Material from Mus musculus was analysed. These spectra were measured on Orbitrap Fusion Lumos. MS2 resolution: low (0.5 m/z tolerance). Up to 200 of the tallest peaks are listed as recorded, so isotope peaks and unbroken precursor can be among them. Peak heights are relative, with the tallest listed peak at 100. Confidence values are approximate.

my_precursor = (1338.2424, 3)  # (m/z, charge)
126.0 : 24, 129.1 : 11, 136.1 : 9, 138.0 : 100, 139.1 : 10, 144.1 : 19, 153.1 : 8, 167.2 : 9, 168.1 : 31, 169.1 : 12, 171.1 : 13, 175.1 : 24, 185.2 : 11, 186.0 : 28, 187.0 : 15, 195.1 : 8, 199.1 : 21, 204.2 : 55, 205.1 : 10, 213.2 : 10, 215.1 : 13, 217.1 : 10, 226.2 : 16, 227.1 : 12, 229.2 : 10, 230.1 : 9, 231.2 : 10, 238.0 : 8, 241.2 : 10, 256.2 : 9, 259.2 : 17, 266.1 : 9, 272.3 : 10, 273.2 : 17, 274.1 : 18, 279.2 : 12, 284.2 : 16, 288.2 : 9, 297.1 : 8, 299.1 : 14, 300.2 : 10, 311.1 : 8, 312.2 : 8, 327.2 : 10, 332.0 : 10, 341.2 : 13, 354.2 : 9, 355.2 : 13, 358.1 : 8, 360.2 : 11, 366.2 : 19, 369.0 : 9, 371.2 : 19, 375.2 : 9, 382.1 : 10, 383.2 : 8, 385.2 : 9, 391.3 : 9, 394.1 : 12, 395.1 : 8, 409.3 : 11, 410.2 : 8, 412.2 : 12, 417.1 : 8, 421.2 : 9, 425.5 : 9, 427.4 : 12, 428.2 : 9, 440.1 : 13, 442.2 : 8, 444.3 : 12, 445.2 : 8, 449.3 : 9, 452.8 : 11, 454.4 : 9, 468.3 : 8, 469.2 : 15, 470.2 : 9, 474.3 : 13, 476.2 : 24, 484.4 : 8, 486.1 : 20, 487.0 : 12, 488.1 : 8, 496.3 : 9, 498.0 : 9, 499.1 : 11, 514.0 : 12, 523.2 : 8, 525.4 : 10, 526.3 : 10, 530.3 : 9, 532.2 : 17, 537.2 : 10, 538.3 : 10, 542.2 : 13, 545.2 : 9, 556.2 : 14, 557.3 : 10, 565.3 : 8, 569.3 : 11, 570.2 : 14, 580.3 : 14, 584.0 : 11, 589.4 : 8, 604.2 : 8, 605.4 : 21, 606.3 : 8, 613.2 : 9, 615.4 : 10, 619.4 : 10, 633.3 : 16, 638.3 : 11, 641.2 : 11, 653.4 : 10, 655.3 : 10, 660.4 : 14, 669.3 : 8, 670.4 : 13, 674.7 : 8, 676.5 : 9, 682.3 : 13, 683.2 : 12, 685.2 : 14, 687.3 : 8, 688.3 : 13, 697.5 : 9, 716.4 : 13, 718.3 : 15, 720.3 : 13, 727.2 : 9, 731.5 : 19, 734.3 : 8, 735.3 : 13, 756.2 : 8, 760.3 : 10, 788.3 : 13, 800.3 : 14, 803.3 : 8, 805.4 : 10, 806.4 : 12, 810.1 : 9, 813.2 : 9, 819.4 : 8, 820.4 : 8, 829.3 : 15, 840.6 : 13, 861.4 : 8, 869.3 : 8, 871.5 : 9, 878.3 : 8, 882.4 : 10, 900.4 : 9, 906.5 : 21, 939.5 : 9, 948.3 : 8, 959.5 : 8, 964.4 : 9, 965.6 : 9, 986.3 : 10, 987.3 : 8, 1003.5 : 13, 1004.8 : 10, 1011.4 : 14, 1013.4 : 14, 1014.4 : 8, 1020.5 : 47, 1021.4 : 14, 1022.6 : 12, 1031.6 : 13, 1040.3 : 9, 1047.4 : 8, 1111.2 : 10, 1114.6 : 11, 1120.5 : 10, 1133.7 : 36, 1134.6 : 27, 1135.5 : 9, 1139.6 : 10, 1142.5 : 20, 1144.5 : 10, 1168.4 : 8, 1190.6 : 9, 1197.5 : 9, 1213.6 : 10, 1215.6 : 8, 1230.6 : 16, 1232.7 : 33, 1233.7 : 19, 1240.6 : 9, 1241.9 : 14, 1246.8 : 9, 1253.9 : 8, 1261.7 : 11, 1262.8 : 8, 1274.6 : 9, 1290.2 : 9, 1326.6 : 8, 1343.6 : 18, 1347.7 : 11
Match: KS[Phospho]MSEDAGPQESNPSADDFTSESTSDVLNTSLETVTR 40%; else KSMS[Phospho]EDAGPQESNPSADDFTSESTSDVLNTSLETVTR 25%; else KSMSEDAGPQESNPSADDFTSES[Phospho]TSDVLNTSLETVTR 5%; else KSMSEDAGPQESNPSADDFTSESTS[Phospho]DVLNTSLETVTR 5%; else something unlisted 25%
The doubt is over which residue is modified.
Peak labels, taking the likeliest candidate: y1 175.1 | y3 375.2 | y4 476.2 | y5 605.4 | y6 718.3 | y7 805.4 | y8 906.5 | y9 1020.5 | y10 1133.7 | y11 1232.7 | y12 1347.7 | b7 829.3 | b11 1240.6 | b24++ 1290.2 | b5-H3PO4 545.2 | b8-NH3 869.3 | b11-H3PO4 1142.5 | b13-H3PO4 or y25++ 1343.6 | y5 isotope 606.3 | y9 isotope 1021.4 | y10 isotope 1134.6 | y11 isotope 1233.7